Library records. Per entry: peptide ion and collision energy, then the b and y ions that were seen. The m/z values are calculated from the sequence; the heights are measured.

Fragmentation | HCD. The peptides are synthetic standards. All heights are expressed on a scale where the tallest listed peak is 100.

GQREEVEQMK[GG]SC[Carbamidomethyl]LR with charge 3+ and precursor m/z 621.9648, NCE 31
175.12 21 y(1)
288.20 8 y(2)
389.21 12 y(5)++
414.70 8 b(7)++
448.23 15 y(3)
454.73 17 y(6)++
471.23 6 b(4)
478.73 7 b(8)++
535.27 100 y(4)
600.27 37 b(5)
699.34 40 b(6)
777.40 64 y(5)
828.38 58 b(7)
845.39 7 b(13)++
908.44 50 y(6)
956.44 41 b(8)
1036.50 19 y(7)
1087.48 22 b(9)

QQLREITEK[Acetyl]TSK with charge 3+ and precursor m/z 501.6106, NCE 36
147.11 59 y(1)
234.14 60 y(2)
257.12 7 b(2)
335.19 61 y(3)
370.21 2 b(3)
499.77 14 b(8)++
505.30 73 y(4)
526.31 2 b(4)
567.31 36 y(9)++
623.85 57 y(10)++
634.34 51 y(5)
635.34 9 b(10)++
655.35 11 b(5)
678.86 11 b(11)++
687.88 19 y(11)++
735.39 100 y(6)
768.44 5 b(6)
848.47 6 y(7)
977.51 6 y(8)
998.53 26 b(8)

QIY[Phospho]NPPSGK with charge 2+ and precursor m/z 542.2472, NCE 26
147.11 2 y(1)
204.13 7 y(2)
242.15 6 b(2)
291.17 9 y(3)
388.22 26 y(4)
421.68 2 y(7)++
478.22 3 y(8)++
485.27 100 y(5)
599.22 3 b(4)
599.31 10 y(6)
842.34 29 y(7)
955.43 2 y(8)

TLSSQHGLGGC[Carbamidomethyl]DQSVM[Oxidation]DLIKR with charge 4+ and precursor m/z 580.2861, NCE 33
175.12 65 y(1)
215.14 100 b(2)
265.19 5 y(4)++
302.17 4 b(3)
303.21 33 y(2)
322.71 5 y(5)++
396.23 25 y(6)++
416.30 38 y(3)
445.76 22 y(7)++
489.28 26 y(8)++
529.38 45 y(4)
553.31 16 y(9)++
601.29 20 y(16)+++
607.27 6 b(12)++
610.82 9 y(10)++
644.41 67 y(5)
672.99 7 y(18)+++
690.83 8 y(11)++
702.00 81 y(19)+++
719.34 12 y(12)++
739.70 5 y(20)+++
747.86 31 y(13)++
791.44 84 y(6)
804.40 9 y(14)++
824.43 10 b(8)
832.91 37 y(15)++
890.51 31 y(7)
901.44 28 y(16)++
938.47 3 b(10)
977.54 39 y(8)
1105.60 8 y(9)

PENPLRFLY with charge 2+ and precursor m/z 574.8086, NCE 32
182.08 24 y(1)
227.10 54 b(2)
341.15 34 b(3)
354.20 9 b(6)++
404.74 6 y(6)++
427.73 14 b(7)++
484.27 6 b(8)++
598.33 9 y(4)
711.42 6 y(5)
808.47 98 y(6)
854.45 9 b(7)
922.51 100 y(7)
967.54 9 b(8)
1051.56 47 y(8)

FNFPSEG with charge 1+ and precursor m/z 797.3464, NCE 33
205.08 9 y(2)
262.12 56 b(2)
292.11 19 y(3)
389.17 100 y(4)
409.19 7 b(3)
536.24 22 y(5)

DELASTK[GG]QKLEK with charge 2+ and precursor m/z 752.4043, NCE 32
147.11 17 y(1)
245.08 100 b(2)
276.16 14 y(2)
358.16 52 b(3)
389.24 13 y(3)
429.20 14 b(4)
444.27 2 y(6)++
494.79 4 y(7)++
516.23 4 b(5)
517.33 13 y(4)
538.31 23 y(8)++
573.83 23 y(9)++
630.37 23 y(10)++
645.39 14 y(5)
694.89 5 y(11)++
887.53 16 y(6)
987.47 3 b(8)
988.58 22 y(7)
1075.61 67 y(8)
1115.57 3 b(9)
1146.65 47 y(9)
1228.65 7 b(10)
1259.73 8 y(10)
1357.70 7 b(11)

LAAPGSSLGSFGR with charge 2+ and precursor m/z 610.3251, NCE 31
175.12 1 y(1)
185.13 32 b(2)
256.17 8 b(3)
379.21 2 y(3)
466.24 3 y(4)
482.75 100 y(10)++
518.26 25 y(11)++
523.26 18 y(5)
636.35 8 y(6)
723.38 10 y(7)
810.41 11 y(8)
867.43 22 y(9)
964.48 45 y(10)
1035.52 7 y(11)
1106.56 3 y(12)

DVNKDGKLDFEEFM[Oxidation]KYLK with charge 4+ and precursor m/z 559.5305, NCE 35
147.11 100 y(1)
215.10 62 b(2)
260.20 33 y(2)
329.15 12 b(3)
349.70 4 y(5)++
423.26 25 y(3)
435.74 17 b(8)++
457.24 8 b(4)
487.75 8 y(7)++
493.25 17 b(9)++
551.36 21 y(4)
552.28 8 y(8)++
555.28 46 y(13)+++
566.79 4 b(10)++
572.27 46 b(5)
593.63 4 y(14)+++
625.81 21 y(9)++
629.29 4 b(6)
631.31 8 b(11)++
636.33 8 y(15)+++
674.34 33 y(16)+++
683.32 25 y(10)++
695.83 8 b(12)++
698.39 8 y(5)
739.87 21 y(11)++
757.38 8 b(7)
832.42 4 y(13)++
845.46 8 y(6)
889.94 8 y(14)++
974.50 8 y(7)

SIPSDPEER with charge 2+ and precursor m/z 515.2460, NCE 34
175.12 7 y(1)
201.12 7 b(2)
265.63 2 y(4)++
304.16 15 y(2)
415.19 53 y(7)++
433.20 1 y(3)
530.26 100 y(4)
645.28 17 y(5)
732.32 38 y(6)
829.37 39 y(7)

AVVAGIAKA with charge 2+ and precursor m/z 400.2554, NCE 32
171.11 100 b(2)
218.15 49 y(2)
270.18 22 b(3)
289.19 47 y(3)
315.20 2 y(7)++
341.22 18 b(4)
398.24 2 b(5)
402.27 6 y(4)
459.29 48 y(5)
530.33 67 y(6)
629.40 66 y(7)
728.47 2 y(8)

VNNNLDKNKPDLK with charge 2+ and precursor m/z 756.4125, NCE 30
147.11 21 y(1)
214.12 36 b(2)
260.20 100 y(2)
328.16 14 b(3)
442.20 21 b(4)
472.28 93 y(4)
555.29 21 b(5)
600.37 21 y(5)
626.82 29 b(11)++
649.86 36 y(11)++
683.36 14 b(12)++
706.88 50 y(12)++
714.41 29 y(6)
842.51 29 y(7)
912.45 21 b(8)
957.54 29 y(8)
1040.55 21 b(9)
1070.62 29 y(9)
1184.66 21 y(10)
1252.63 36 b(11)

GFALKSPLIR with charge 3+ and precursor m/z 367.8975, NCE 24
175.12 11 y(1)
205.10 36 b(2)
249.67 15 y(4)++
276.13 8 b(3)
288.20 22 y(2)
293.19 2 y(5)++
351.20 2 b(7)++
357.24 49 y(6)++
389.22 2 b(4)
401.29 13 y(3)
413.78 20 y(7)++
449.30 100 y(8)++
498.34 61 y(4)
522.83 1 y(9)++
585.37 90 y(5)
604.35 5 b(6)
713.47 37 y(6)

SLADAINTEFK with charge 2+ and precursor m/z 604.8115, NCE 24
147.11 4 y(1)
201.12 87 b(2)
272.16 23 b(3)
294.18 8 y(2)
387.19 13 b(4)
411.72 1 y(7)++
423.22 3 y(3)
458.22 14 b(5)
504.75 13 y(9)++
524.27 6 y(4)
561.30 5 y(10)++
571.31 5 b(6)
638.31 29 y(5)
751.40 27 y(6)
822.44 22 y(7)
937.46 43 y(8)
1008.50 100 y(9)